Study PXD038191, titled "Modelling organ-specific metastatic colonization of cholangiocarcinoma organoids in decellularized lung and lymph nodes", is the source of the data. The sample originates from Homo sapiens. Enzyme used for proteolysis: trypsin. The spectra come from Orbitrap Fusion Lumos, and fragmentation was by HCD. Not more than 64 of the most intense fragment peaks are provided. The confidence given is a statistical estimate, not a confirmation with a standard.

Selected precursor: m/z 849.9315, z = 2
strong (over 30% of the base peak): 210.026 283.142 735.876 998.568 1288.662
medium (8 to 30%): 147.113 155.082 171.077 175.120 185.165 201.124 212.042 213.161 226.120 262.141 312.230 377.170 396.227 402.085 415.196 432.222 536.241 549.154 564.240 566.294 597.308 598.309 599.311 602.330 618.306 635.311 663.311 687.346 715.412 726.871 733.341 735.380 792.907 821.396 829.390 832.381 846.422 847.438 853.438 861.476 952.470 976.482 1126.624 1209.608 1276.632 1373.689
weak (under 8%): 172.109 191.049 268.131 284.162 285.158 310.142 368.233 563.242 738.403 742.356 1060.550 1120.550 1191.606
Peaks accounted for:
m/z 735.876: y13++
m/z 853.438: b8
m/z 1373.689: y12
m/z 262.141: y2
m/z 201.124: a2
m/z 377.170: y3
m/z 618.306: y5
m/z 846.422: y7
m/z 829.390: y7-NH3
m/z 687.346: y12++
m/z 415.196: y7-NH3++
m/z 733.341: y6
m/z 726.871: y13-H2O++
m/z 147.113: y1
m/z 1276.632: y11
m/z 310.142: internal PPD
m/z 1060.550: y9
Candidate: DLPPDTTLLDLQN(deam)N(deam)K
Match confidence: 0.98
Chemical formula: C73H119N17O29 | Precursor error: +7.3 ppm | Explained intensity: 31% | Bond coverage: 10 of 14 | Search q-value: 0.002 | Neutral mass: 1697.848 Da